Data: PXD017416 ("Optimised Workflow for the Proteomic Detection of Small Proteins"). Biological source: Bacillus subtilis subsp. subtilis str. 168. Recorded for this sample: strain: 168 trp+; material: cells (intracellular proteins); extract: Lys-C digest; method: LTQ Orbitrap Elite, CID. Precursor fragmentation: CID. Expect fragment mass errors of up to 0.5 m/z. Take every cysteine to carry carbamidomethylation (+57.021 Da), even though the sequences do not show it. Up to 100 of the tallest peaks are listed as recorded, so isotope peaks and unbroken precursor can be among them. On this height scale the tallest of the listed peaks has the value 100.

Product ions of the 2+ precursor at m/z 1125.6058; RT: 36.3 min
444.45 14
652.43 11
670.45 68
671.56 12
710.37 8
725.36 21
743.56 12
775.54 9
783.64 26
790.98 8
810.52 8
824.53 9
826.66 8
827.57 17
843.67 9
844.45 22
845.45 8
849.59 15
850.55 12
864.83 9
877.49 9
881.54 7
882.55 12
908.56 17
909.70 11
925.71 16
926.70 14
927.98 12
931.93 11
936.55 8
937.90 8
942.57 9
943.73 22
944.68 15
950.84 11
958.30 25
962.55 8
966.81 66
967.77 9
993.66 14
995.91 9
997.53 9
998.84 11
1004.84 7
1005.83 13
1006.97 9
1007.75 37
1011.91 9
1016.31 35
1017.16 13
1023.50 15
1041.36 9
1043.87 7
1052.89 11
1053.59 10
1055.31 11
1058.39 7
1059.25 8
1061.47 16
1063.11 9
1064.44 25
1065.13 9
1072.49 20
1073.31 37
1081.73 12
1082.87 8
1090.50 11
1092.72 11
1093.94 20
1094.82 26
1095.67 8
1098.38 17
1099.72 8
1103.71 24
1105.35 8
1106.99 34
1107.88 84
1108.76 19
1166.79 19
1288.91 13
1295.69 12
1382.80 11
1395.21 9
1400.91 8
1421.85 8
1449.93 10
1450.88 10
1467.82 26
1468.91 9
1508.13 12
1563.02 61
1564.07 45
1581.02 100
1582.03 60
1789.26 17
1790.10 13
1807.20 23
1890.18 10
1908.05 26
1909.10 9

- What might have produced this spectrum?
  ELEQNEIVERQVLPETPVK (prob. 0.99)

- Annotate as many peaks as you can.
  444.45 y4; 652.43 y6-H2O; 670.45 y6; 671.56 y6 isotope; 725.36 b6-H2O; 783.64 y7; 790.98 b13^2; 882.55 y8; 993.66 y9-NH3; 1004.84 y17^2; 1043.87 b18-H2O^2; 1166.79 y10; 1295.69 y11; 1467.82 b12; 1468.91 b12 isotope; 1581.02 b13; 1582.03 b13 isotope; 1908.05 b16; 1909.10 b16 isotope

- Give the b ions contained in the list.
  b12, b13 and b16.

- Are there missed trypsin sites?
  The number of missed sites is 1: after R10.

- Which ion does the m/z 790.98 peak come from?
  You are looking at b13^2 at m/z 790.98, which corresponds to the first 13 residues (ELEQNEIVERQVL), charge 2+.

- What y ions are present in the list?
  y4, y6, y7, y8, y10, y11 and y17.